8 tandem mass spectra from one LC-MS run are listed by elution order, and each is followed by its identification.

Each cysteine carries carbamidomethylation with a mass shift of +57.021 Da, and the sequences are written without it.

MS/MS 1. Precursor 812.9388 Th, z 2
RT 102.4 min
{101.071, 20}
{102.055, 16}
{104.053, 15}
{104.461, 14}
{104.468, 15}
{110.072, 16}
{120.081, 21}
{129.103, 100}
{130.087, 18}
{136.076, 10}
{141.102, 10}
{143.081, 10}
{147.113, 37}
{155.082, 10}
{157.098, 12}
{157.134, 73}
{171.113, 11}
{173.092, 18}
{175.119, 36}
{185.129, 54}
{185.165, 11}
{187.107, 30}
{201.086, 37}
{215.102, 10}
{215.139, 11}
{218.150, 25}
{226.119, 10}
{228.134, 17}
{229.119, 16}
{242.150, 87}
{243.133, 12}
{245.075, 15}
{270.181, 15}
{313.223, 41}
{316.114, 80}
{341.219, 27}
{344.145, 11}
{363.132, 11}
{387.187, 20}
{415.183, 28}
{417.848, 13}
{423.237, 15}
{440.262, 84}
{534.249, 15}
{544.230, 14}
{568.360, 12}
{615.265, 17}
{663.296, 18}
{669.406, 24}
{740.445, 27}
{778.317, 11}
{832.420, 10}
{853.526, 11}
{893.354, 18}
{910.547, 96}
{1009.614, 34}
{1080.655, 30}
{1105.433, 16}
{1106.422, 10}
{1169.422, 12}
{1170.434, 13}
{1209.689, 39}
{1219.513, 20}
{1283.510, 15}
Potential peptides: {"AEDVEAVGLATKPPAR at M+1": "almost certain, 99%"}
PTMs: none
Theoretical neutral mass: 1622.8628 Da
Intensity explained: 50%
From protein: DNA topoisomerase (topB_1, A0ABR4RIT1)
Taxon: Bordetella bronchiseptica
Ion assignments: imm(E) at 102.06, a2 at 173.09, y1 at 175.12, b2 at 201.09, internal AVG at 228.13, internal GLA at 242.15, internal VGL at 270.18, b3 at 316.11, internal AVGL at 341.22, internal EDV at 344.15, a4 at 387.19, b4 at 415.18, y4-NH3 at 423.24, y4 at 440.26, b5 at 544.23, y5 at 568.36, b6 at 615.27, y6 at 669.41, y7 at 740.45, y8 at 853.53, y9 at 910.55, y10 at 1009.61, y11 at 1080.66, y12 at 1209.69

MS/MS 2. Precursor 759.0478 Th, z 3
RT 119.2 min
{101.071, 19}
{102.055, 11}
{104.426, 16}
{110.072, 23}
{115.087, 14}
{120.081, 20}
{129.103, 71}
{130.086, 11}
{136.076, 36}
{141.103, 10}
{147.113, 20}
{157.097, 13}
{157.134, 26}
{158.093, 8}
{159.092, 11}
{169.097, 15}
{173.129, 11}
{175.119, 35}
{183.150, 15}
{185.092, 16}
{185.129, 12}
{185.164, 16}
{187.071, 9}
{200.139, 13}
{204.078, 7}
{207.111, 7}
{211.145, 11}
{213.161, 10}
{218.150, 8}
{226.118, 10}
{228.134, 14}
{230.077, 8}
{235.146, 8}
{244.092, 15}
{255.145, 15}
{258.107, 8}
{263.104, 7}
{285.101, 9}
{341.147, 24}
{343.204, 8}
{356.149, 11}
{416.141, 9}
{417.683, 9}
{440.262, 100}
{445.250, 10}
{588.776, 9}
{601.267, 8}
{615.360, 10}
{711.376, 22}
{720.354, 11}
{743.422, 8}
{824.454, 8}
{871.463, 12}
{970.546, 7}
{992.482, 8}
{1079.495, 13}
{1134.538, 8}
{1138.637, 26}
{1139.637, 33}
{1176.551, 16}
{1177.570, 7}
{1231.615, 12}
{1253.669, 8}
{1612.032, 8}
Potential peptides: {"VIKALDDQGSAPSGNTPEEFAK at M+1": "highly likely, 90%"}
PTMs: none
Theoretical neutral mass: 2273.1176 Da
Intensity explained: 25%
From protein: Tripartite tricarboxylate transporter family receptor (L490_3873, A0ABR4RAC9)
Taxon: Bordetella bronchiseptica
Ion assignments: imm(Q) at 101.07, imm(E) at 102.06, imm(F) at 120.08, y1-H2O at 129.10, y1-NH3 at 130.09, y1 at 147.11, a2 at 185.16, y2-H2O at 200.14, b2 at 213.16, y2 at 218.15, y11++ at 588.78, y6 at 720.35, y9 at 992.48, y10 at 1079.50, y11 at 1176.55

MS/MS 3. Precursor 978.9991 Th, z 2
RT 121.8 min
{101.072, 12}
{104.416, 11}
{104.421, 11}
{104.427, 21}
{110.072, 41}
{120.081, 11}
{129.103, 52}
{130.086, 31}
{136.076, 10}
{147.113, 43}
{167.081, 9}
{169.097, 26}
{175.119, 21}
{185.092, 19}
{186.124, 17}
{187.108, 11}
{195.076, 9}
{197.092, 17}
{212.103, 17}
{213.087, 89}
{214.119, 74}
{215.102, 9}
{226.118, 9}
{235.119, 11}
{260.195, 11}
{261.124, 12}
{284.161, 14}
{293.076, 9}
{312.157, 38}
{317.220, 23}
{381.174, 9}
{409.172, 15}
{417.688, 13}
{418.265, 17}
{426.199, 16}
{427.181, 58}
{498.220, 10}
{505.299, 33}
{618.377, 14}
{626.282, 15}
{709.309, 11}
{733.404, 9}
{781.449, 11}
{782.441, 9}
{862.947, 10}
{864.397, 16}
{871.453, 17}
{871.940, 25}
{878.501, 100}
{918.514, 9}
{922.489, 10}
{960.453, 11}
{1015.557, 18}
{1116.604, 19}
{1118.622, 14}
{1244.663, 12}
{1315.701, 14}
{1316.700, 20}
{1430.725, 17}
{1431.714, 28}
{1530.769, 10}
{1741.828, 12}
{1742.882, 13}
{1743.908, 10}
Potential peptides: {"VNPDVDAQTHPYISTGLK at M+2": "almost certain, 98%"}
PTMs: none
Theoretical neutral mass: 1953.9796 Da
Intensity explained: 72%
From protein: Diaminopimelate decarboxylase (lysA, A0ABR4RG61)
Taxon: Bordetella bronchiseptica
Ion assignments: imm(Q) at 101.07, imm(H) at 110.07, y1-H2O at 129.10, y1-NH3 at 130.09, imm(Y) at 136.08, y1 at 147.11, internal PD-CO at 185.09, a2 at 186.12, internal DV-CO at 187.11, b2-NH3 at 197.09, internal NP at 212.10, internal PD at 213.09, b2 at 214.12, internal DV at 215.10, internal HP at 235.12, y2 at 260.20, internal PY at 261.12, internal PDV at 312.16, y3 at 317.22, b4-NH3 at 409.17, y4 at 418.27, b4 at 426.20, internal PDVD at 427.18, internal PDVDA at 498.22, y5 at 505.30, y6 at 618.38, internal PDVDAQ at 626.28, y7 at 781.45, y16++ at 871.45, y8 at 878.50, y9 at 1015.56, y10 at 1116.60, y11 at 1244.66, y12 at 1315.70, y12 iso1 at 1316.70, y13 at 1430.73

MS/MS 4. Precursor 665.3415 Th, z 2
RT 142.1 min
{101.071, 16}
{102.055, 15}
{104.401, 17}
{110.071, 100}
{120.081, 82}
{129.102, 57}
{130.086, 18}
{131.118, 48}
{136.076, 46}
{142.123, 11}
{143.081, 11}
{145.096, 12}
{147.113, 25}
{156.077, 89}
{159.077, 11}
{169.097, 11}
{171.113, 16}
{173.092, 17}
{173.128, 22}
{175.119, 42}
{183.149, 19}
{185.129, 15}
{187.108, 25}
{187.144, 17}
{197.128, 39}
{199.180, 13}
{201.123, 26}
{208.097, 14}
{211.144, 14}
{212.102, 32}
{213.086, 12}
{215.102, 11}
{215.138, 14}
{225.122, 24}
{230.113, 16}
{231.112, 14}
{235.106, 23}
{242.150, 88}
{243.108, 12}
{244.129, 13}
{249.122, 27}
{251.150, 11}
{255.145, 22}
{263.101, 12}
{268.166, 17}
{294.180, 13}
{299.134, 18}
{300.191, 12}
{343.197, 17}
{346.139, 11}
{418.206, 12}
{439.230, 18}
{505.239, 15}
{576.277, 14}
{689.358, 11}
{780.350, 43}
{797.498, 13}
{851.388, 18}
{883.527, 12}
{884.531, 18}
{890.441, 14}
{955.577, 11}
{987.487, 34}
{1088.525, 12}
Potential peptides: {"IQTPNSLASYVH": "almost certain, 99%"}
PTMs: none
Theoretical neutral mass: 1328.6725 Da
Intensity explained: 34%
From protein: Elongation factor Ts (tsf, Q7WJ93)
Taxon: Bordetella bronchiseptica
Ion assignments: imm(Q) at 101.07, imm(H) at 110.07, imm(Y) at 136.08, y1 at 156.08, b2-NH3 at 225.12, b2 at 242.15, y2 at 255.15, internal PNS at 299.13, b3 at 343.20, y3 at 418.21, y4 at 505.24, y5 at 576.28, y6 at 689.36, y8 at 890.44, y9 at 987.49

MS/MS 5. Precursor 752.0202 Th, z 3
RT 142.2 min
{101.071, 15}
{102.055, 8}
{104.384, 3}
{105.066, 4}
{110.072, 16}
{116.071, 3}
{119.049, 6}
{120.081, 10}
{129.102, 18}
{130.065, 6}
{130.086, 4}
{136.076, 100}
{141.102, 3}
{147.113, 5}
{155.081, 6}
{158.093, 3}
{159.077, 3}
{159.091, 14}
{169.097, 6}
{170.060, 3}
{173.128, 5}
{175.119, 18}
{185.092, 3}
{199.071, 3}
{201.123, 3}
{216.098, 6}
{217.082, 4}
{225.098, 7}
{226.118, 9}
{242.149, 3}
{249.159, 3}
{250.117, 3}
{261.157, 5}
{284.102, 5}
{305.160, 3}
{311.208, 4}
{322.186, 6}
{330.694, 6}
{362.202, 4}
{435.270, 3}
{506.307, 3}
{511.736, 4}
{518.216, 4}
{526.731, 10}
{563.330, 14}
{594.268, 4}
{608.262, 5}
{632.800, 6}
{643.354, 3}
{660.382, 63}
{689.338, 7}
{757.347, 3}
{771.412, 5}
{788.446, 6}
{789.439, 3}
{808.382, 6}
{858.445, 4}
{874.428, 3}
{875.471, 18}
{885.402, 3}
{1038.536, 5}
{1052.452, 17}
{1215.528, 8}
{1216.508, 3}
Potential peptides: {"WNHRVDEDYYSQPGALFR at M+1": "almost certain, 99%"}
PTMs: none
Theoretical neutral mass: 2252.0399 Da
Intensity explained: 72%
From protein: Catalase (katA, P0A324)
Taxon: Bordetella bronchiseptica
Ion assignments: imm(Q) at 101.07, imm(E) at 102.06, imm(H) at 110.07, imm(F) at 120.08, imm(Y) at 136.08, internal PG at 155.08, y1-NH3 at 158.09, imm(W) at 159.09, y1 at 175.12, internal SQ at 216.10, internal QP at 226.12, internal GAL at 242.15, b2-NH3 at 284.10, y2-NH3 at 305.16, y2 at 322.19, y6++ at 330.69, y3 at 435.27, y4 at 506.31, b8-NH3++ at 518.22, b8++ at 526.73, y5 at 563.33, b9++ at 608.26, y6-NH3 at 643.35, y6 at 660.38, y7-NH3 at 771.41, y7 at 788.45, b6 at 808.38, y8-NH3 at 858.45, y8 at 875.47, y9 at 1038.54, b8 at 1052.45

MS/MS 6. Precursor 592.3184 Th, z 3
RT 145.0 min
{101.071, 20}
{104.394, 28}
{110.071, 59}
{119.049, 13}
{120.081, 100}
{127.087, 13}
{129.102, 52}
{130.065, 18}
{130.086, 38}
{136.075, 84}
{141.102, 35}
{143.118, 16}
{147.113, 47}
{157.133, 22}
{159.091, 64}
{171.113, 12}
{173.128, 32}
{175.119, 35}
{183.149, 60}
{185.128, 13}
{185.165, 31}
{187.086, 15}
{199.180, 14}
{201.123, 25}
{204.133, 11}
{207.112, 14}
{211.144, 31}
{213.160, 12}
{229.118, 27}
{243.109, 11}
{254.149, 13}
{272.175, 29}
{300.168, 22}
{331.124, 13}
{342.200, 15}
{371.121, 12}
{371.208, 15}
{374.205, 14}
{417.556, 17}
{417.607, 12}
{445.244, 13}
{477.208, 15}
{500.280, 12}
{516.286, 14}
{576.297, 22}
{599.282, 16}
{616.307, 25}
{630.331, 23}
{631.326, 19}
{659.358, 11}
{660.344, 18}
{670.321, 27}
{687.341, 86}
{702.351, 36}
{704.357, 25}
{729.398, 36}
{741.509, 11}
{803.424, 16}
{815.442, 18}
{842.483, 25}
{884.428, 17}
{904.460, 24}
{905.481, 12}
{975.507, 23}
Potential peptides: {"PIYAGNAIATVQSGDAVK": "almost certain, 99%"}
PTMs: none
Theoretical neutral mass: 1773.9261 Da
Intensity explained: 39%
From protein: Electron transfer flavoprotein FAD-binding domain protein (etfA_2, A0ABR4RA79)
Taxon: Bordetella bronchiseptica
Ion assignments: imm(Q) at 101.07, y1-H2O at 129.10, y1-NH3 at 130.09, imm(Y) at 136.08, y1 at 147.11, a2 at 183.15, b2 at 211.14, internal AGN at 243.11, internal SGDA at 331.12, b3 at 374.21, b4 at 445.24, y6 at 576.30, b6-NH3 at 599.28, b6 at 616.31, b7-NH3 at 670.32, b7 at 687.34, y7 at 704.36, y8 at 803.42, y9 at 904.46, y10 at 975.51

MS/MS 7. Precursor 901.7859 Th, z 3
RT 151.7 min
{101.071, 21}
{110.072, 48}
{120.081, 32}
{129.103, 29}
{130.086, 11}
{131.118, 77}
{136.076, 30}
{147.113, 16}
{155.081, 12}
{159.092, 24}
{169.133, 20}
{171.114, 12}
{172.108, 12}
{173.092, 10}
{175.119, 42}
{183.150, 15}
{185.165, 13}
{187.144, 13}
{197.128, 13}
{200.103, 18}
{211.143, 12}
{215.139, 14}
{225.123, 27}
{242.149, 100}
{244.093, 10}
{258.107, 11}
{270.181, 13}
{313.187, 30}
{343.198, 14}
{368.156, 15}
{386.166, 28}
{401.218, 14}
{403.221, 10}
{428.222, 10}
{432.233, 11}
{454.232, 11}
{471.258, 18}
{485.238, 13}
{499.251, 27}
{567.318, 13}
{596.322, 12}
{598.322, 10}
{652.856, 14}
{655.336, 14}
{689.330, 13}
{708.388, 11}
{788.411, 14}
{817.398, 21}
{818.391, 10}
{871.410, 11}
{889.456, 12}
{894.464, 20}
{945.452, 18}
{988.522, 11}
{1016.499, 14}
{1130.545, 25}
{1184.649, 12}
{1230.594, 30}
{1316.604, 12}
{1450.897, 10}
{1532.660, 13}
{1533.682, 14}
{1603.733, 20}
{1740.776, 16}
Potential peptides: {"LQAEGIVLHHASEWNAQQQEWAR at M+2": "almost certain, 99%"}
PTMs: none
Theoretical neutral mass: 2700.3157 Da
Intensity explained: 52%
From protein: Polyphosphate kinase (ppk1, A0ABR4R8B0)
Taxon: Bordetella bronchiseptica
Ion assignments: imm(Q) at 101.07, imm(H) at 110.07, imm(W) at 159.09, internal GI at 171.11, internal QA-CO at 172.11, y1 at 175.12, internal QA at 200.10, b2-NH3 at 225.12, b2 at 242.15, internal QE at 258.11, internal GIV at 270.18, b3 at 313.19, internal QQE-H2O at 368.16, internal QQE at 386.17, y3 at 432.23, a5 at 471.26, b5 at 499.25, y5 at 689.33, y6 at 817.40, y7 at 945.45, y8 at 1016.50, y9 at 1130.55, y21++ at 1230.59, y10 at 1316.60, y12 at 1532.66, y13 at 1603.73, y14 at 1740.78

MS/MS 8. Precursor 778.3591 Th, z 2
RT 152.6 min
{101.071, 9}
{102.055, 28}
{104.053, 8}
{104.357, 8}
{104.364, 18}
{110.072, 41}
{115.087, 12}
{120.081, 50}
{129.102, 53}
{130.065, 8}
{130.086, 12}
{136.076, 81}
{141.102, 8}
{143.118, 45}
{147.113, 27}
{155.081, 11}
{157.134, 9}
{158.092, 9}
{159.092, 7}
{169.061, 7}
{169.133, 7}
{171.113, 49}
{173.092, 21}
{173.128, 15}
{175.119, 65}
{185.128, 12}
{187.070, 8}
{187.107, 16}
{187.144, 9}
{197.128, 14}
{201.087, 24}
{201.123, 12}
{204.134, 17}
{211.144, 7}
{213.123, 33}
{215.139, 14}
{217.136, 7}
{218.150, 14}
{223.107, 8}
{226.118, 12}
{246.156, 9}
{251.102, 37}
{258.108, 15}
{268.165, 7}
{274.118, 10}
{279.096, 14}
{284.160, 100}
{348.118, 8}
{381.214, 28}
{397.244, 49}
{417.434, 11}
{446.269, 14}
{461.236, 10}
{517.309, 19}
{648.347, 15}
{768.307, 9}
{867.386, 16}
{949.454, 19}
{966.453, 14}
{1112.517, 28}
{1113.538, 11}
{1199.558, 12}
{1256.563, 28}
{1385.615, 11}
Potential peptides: {"VAEGSYD(-18.01)GFMATVAR": "highly likely, 85%"}
PTMs: dehydration on D7
Theoretical neutral mass: 1554.7137 Da
Intensity explained: 39%
From protein: ABC transporter, substrate-binding protein, family 7 (L490_1942, A0ABR4RFF2)
Taxon: Bordetella bronchiseptica
Ion assignments: imm(E) at 102.06, imm(M) at 104.05, imm(F) at 120.08, imm(Y) at 136.08, a2 at 143.12, y1-NH3 at 158.09, b2 at 171.11, y1 at 175.12, y2 at 246.16, internal AEG at 258.11, internal SYD(-18.01) at 348.12, y4 at 446.27, y5 at 517.31, y6 at 648.35, y9 at 949.45, y10 at 1112.52, y11 at 1199.56, y12 at 1256.56, y13 at 1385.62

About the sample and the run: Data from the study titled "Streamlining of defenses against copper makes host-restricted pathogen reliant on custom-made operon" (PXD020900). Sample from Bordetella bronchiseptica. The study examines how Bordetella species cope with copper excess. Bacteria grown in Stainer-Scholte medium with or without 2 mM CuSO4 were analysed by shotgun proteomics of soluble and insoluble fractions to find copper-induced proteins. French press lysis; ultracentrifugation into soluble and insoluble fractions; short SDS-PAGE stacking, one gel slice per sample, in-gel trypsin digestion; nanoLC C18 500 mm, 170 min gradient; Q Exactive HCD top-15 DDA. Experimental condition: material: cells; medium: Stainer-Scholte medium. The proteins underwent trypsin digestion. MS/MS acquired on Q Exactive.